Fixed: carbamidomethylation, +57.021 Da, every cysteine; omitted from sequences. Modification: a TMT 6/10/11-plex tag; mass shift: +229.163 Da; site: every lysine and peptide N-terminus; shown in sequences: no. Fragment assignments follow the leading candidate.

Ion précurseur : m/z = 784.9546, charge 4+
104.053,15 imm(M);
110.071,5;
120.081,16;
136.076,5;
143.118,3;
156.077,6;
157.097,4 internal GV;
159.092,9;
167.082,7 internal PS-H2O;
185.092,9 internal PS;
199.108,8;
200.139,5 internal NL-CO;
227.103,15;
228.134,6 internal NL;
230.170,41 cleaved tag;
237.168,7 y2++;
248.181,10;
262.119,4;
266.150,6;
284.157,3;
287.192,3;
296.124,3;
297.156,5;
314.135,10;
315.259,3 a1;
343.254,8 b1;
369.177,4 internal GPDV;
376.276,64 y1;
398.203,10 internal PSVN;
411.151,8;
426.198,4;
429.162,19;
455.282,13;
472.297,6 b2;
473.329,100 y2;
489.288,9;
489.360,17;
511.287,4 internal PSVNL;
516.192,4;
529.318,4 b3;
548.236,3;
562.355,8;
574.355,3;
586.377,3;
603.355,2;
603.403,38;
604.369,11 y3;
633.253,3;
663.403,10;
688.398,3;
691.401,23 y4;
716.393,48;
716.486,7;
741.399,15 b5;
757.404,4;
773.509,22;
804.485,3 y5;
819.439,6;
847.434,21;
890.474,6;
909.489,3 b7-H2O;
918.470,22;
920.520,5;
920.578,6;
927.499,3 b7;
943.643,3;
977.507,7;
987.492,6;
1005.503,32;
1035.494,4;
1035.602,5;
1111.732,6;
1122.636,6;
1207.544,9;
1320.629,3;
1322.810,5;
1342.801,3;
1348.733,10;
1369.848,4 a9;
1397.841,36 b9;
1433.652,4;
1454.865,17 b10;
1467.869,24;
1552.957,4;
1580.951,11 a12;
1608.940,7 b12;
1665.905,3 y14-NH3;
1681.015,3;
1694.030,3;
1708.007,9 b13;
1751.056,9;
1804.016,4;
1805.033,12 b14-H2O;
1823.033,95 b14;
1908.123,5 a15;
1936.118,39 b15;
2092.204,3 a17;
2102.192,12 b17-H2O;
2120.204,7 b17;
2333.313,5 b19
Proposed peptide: LEGPDVSLKGPGVDLPSVNLSMPK
Certainty: firm, 99%
PTMs: only the fixed ones | Mass error: +2.3 ppm | Matched intensity: 53% | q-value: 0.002 | Precursor neutral mass: 3135.789 Da | Order taken from the database: P4-D5, V6-S7, L8-K9, P11-G12, P16-S17, V18-N19

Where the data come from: The sample was obtained from Homo sapiens. The sample: material: esophageal biopsy; multiplexed: Barrett's esophagus, paired adjacent normal and non-Barrett's control biopsies. The proteins underwent trypsin digestion. Analysis was carried out on Q Exactive HF-X. Processing: isotope clusters collapsed and converted to charge 1; other peaks left as measured.